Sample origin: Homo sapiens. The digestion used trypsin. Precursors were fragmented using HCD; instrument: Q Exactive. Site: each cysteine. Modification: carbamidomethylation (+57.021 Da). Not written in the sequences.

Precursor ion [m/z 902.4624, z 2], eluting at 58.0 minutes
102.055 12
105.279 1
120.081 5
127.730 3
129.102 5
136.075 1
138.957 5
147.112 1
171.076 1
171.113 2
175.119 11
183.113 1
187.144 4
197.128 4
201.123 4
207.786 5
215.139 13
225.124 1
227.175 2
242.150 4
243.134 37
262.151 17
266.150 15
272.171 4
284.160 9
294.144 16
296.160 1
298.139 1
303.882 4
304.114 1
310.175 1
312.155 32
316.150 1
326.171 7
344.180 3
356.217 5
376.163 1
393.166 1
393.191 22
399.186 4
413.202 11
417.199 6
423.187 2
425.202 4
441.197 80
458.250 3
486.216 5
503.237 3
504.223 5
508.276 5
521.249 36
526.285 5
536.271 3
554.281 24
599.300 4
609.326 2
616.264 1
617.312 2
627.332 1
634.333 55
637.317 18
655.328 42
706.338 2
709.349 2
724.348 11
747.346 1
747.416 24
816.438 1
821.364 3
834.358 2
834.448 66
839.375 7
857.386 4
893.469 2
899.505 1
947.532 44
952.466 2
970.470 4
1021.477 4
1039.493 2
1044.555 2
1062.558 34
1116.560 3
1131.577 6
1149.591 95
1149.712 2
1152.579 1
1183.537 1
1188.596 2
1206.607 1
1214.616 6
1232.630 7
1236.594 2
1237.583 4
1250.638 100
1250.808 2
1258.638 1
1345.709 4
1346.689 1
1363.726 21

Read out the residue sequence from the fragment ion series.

The precursor's neutral mass is 1802.910 Da, given m/z 902.4624 and charge 2+.

The y ions, taken from the C-terminus, build up from water plus a proton (19.018):
y1 175.119: +156.101 = R
y2 262.151: +87.032 = S
y3 393.191: +131.040 = M
y4 521.249: +128.058 = Q
y5 634.333: +113.084 = L/I
y6 747.416: +113.083 = L/I
y7 834.448: +87.032 = S
y8 947.532: +113.084 = L/I
y9 1062.558: +115.026 = D
y10 1149.591: +87.033 = S
y11 1250.638: +101.047 = T
y12 1363.726: +113.088 = L/I
From the last y ion to the whole peptide (MH+): 440.19 = residues not identified by this step

We read the b series from the N-terminus, starting from a proton (1.007):
b? 312.155: +311.148 = residues not identified by this step
b? 441.197: +129.042 = E
b? 554.281: +113.084 = L/I
b? 655.328: +101.047 = T
b? 857.386: +202.058 = perhaps A + M, or D + S (order unknown)
b? 970.470: +113.084 = L/I

These singly charged ions give only part of the sequence: [311.148]ELTSDLSLLQMSR. I and L are not distinguished.

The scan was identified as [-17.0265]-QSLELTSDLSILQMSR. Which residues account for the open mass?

[-17.0265]-QSL weighs 311.148, for the gap of 311.148.
The peptide's calculated mass is 1802.908 Da.

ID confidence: 0.99
Fragment ions: immonium E 102.055; a2 171.076; y1 175.119; internal-SL-H2O 183.113; internal-LT-CO 187.144; internal-LT-H2O 197.128; internal-SL 201.123; internal-LT 215.139; internal-LE-H2O 225.124; internal-IL 227.175; internal-LQ 242.150; internal-LE 243.134; y2 262.151; a3 284.160; b3-H2O 294.144; internal-SDL-H2O 298.139; internal-TSD 304.114; b3 312.155; internal-SDL 316.150; internal-ELT-H2O 326.171; internal-ELT 344.180; internal-LEL 356.217; y3-NH3 376.163; y3 393.191; a4 413.202; internal-LTSD 417.199; b4-H2O 423.187; b4 441.197; y4-H2O 503.237; y4-NH3 504.223; y4 521.249; a5 526.285; b5-H2O 536.271; b5 554.281; y5-NH3 617.312; a6 627.332; y5 634.333; b6-H2O 637.317; b6 655.328; b7-H2O 724.348; y6 747.416; y7-H2O 816.438; y7 834.448; b8-H2O 839.375; b8 857.386; y8 947.532; b9-H2O 952.466; b9 970.470; b10-H2O 1039.493; y9-H2O 1044.555; y9 1062.558; y10-H2O 1131.577; y10 1149.591; b11-H2O 1152.579; y11-H2O 1232.630; y11 1250.638; y12-H2O 1345.709; y12-NH3 1346.689; y12 1363.726